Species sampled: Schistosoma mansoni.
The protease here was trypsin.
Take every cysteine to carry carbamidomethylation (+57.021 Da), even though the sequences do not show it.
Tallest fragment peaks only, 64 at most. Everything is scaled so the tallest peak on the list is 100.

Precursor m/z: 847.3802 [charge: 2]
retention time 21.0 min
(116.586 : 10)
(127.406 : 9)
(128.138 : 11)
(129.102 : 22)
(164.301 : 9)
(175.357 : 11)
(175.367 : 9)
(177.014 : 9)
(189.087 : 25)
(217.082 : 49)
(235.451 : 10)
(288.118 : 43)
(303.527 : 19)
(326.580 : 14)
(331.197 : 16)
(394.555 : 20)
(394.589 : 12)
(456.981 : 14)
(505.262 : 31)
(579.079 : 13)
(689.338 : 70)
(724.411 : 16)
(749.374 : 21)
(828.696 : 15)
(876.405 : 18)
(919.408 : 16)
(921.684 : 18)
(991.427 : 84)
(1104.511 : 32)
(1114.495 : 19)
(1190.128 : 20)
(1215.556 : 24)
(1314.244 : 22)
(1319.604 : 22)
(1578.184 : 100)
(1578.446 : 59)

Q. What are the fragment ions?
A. 991.427 -> y9 | 217.082 -> b2 | 288.118 -> b3 | 1104.511 -> y10 | 505.262 -> y5 | 189.087 -> a2 | 1215.556 -> y11-NH3 | 1319.604 -> y12 | 129.102 -> y1-H2O | 876.405 -> y8 | 331.197 -> y3

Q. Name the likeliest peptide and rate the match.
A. SEASSQIDENQSSSPK
Certainty: confident, 99%

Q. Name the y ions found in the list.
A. y3, y5, y8, y9, y10 and y12.

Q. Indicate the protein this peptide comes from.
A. Endoplasmin (Q9NHY5), residues 778 to 793.

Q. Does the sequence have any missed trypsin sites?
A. No site was missed.